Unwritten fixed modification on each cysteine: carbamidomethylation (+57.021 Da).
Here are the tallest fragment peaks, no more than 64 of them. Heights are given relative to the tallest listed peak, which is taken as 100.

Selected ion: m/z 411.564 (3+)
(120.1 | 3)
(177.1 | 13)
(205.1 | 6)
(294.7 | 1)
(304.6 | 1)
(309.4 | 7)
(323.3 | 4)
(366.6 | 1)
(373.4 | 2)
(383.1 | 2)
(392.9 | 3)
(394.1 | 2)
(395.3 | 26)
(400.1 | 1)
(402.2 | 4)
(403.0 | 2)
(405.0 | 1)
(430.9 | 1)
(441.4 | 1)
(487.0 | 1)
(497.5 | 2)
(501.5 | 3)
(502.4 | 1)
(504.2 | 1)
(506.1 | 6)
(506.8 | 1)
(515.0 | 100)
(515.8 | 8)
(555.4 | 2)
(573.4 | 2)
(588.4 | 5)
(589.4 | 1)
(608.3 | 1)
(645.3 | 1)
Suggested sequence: GFFHGVSQIIK (0.99)
Mods: none; Chemical formula: C59H89N15O14; Calculated mass: 1231.6713 Da; Intensity explained: 64%; Residues whose order the peaks leave open: F3-V6, Q8-K11
Annotated peaks: {"501.5": "y4", "515.0": "y9++", "392.9": "y10+++", "205.1": "b2", "323.3": "b6++", "506.1": "y9-H2O++", "177.1": "a2", "120.1": "imm. F", "502.4": "y4 isotope"}

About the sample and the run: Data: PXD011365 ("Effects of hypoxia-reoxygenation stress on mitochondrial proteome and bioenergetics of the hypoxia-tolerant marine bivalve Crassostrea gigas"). Sample origin: Magallana gigas. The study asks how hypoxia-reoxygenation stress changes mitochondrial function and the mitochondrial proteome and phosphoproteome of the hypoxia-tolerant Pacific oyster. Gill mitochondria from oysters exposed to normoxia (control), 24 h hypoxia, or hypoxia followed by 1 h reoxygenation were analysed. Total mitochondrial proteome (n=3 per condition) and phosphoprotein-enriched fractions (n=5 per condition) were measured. Sample conditions: material: gill mitochondria; extract: phosphoprotein-enriched mitochondrial proteins. Proteolytic enzyme: trypsin. Acquired with CID fragmentation. Fragment m/z values are accurate only to about 0.5.